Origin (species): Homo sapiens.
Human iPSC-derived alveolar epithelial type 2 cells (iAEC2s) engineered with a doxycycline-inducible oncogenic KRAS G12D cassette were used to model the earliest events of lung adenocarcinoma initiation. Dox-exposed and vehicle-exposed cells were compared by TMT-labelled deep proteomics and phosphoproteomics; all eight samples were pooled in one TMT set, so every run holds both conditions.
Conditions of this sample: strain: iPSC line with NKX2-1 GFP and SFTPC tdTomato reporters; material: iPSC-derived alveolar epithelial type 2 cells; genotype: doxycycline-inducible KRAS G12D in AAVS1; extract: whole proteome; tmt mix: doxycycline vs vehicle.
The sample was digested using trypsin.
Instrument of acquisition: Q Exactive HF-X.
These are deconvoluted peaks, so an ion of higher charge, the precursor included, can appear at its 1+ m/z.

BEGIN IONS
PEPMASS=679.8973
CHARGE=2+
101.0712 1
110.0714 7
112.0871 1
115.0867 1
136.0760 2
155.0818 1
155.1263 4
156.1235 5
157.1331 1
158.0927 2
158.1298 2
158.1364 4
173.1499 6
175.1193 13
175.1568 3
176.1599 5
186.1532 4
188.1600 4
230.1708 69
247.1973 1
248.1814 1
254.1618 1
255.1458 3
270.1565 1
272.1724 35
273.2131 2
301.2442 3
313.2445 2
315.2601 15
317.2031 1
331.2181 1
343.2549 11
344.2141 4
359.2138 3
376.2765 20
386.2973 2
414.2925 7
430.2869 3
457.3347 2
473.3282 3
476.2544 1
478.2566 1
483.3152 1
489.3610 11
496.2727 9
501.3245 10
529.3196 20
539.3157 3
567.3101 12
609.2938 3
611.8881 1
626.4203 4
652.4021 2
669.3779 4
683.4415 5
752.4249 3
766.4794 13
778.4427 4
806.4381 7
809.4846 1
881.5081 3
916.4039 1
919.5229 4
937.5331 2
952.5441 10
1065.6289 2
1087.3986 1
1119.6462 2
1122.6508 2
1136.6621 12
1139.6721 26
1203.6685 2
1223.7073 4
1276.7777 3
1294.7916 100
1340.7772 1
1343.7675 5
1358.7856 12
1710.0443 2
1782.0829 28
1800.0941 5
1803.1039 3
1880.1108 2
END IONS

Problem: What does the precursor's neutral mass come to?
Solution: The value is 1357.780 Da, the product of (m/z − 1.00728) and 2.

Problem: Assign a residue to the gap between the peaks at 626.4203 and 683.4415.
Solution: Measured gap 57.0212 versus residue mass 57.0215: a match to glycine (G).

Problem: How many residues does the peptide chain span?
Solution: The peptide has 8 residues.

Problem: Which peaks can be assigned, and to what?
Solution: 376.2765 (y1 +K[TMT6plex]), 489.3610 (y2 +L), 626.4203 (y3 +H), 683.4415 (y4 +G), 343.2549 (b1 +[TMT6plex]-I), 414.2925 (b2 +A), 529.3196 (b3 +D), 766.4794 (y5-64), 881.5081 (y6-64), 952.5441 (y7-64), 669.3779 (b5-64), 806.4381 (b6-64), 919.5229 (b7-64), 315.2601 (a1), 386.2973 (a2), 501.3245 (a3), 1358.7856 (precursor), 110.0714 (immonium H), 230.1708 (cleaved tag)

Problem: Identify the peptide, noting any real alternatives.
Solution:
1. [TMT6plex]-IADM[Oxidation]GHLK[TMT6plex] (0.99)

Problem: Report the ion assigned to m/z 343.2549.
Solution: The ion at m/z 343.2549 is b1, corresponding to the first residue (I), charge 1+.